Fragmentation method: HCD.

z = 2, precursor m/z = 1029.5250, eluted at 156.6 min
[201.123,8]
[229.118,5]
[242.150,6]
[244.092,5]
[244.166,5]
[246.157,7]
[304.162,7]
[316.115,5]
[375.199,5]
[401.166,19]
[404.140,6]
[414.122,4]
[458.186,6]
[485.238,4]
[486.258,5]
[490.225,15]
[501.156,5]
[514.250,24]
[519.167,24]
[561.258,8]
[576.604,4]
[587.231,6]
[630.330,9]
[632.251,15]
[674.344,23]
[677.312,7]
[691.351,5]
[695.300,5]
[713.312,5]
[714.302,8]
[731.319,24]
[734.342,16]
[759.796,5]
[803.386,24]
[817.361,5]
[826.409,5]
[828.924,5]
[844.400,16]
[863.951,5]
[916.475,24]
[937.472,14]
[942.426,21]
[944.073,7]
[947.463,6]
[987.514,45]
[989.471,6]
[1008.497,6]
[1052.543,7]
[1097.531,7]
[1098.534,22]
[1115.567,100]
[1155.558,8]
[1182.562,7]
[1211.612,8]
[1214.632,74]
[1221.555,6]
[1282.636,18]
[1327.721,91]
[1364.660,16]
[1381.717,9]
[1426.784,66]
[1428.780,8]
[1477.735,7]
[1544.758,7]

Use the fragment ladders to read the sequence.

Precursor at m/z 1029.5250 and 2+, hence neutral mass 2057.035 Da.

y ladder, read from the C-terminal end, beginning with water plus a proton (19.018):
y2 246.157: +227.139 = a gap that could be A + R, or L/I + N, or Q + V
y3 375.199: +129.042 = E
y4 490.225: +115.026 = D
y5 561.258: +71.033 = A
y6 674.344: +113.086 = L/I
y7 803.386: +129.042 = E
y8 916.475: +113.089 = L/I
y9 987.514: +71.039 = A
y10 1115.567: +128.053 = Q
y11 1214.632: +99.065 = V
y12 1327.721: +113.089 = L/I
y13 1426.784: +99.063 = V
What remains between the final y ion and the whole peptide (MH+)? 631.26 = a gap that this step does not resolve

Stepping through the b ions from the N-terminus, beginning from a proton (1.007):
b? 404.140: +403.133 = a gap that this step does not resolve
b? 519.167: +115.027 = D
b? 632.251: +113.084 = L/I
b? 731.319: +99.068 = V
b? 844.400: +113.081 = L/I

Sequence with mass gaps: <gap 403.133>DLVLVQALELADE<gap 227.139>. I and L are not distinguished.

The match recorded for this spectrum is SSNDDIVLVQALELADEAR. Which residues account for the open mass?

- SSND: calculated 403.134, observed 403.133
- AR: calculated 227.138, observed 227.139
Its calculated mass is 2057.028 Da, and the precursor gives 2057.035.

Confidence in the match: 99%
Peak assignments: 1115.567 is y(10), 1327.721 is y(12), 1214.632 is y(11), 1426.784 is y(13), 987.514 is y(9), 916.475 is y(8), 803.386 is y(7), 519.167 is b(5), 731.319 is b(7), 674.344 is y(6), 1098.534 is y(10)-NH3, 844.400 is b(8), 490.225 is y(4), 632.251 is b(6), 561.258 is y(5), 201.123 is int DI-CO, 246.157 is y(2), 458.186 is int NDDI, 404.140 is b(4), 375.199 is y(3), 501.156 is b(5)-H2O, 316.115 is int ADE, 713.312 is b(7)-H2O, 229.118 is int DI